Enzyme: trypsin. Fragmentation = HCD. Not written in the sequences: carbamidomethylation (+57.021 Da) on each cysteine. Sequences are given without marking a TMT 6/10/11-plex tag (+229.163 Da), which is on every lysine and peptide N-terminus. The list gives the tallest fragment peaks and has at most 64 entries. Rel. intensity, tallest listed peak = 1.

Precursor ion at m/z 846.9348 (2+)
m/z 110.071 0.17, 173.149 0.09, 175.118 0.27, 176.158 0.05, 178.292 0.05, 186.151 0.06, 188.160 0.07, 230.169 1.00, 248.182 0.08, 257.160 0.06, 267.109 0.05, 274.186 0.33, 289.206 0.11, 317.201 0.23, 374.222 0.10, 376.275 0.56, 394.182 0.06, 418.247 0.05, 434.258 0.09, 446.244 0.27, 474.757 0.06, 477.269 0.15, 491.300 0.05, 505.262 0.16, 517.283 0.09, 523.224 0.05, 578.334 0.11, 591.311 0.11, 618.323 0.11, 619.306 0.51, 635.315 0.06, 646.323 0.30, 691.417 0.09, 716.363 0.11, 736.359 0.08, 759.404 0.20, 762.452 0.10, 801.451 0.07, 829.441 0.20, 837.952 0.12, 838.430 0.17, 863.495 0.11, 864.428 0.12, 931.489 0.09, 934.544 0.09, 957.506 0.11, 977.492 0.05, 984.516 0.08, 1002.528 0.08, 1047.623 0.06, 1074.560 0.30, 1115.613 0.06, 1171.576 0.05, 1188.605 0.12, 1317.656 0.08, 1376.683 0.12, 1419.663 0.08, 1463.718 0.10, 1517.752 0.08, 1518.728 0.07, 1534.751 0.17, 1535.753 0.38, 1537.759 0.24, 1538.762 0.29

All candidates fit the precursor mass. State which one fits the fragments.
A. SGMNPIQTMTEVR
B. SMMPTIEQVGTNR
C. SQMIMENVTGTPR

Answer: A

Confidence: almost certain
Peak annotations: {"intact tag": 230.169, "b4": 619.306, "y2": 274.186, "y9": 1074.560, "y1": 175.118, "b1": 317.201, "b6": 829.441, "parent-NH3^2+": 838.430, "b3": 505.262, "a3": 477.269, "y10": 1188.605, "y7": 864.428, "y12": 1376.683, "b5": 716.363, "a4": 591.311, "b7": 957.506, "a1": 289.206, "b2": 374.222, "b11": 1419.663, "y6": 736.359, "a6": 801.451, "b12": 1518.728, "y5": 635.315, "y2-NH3": 257.160, "y8": 977.492, "b9-H2O": 1171.576}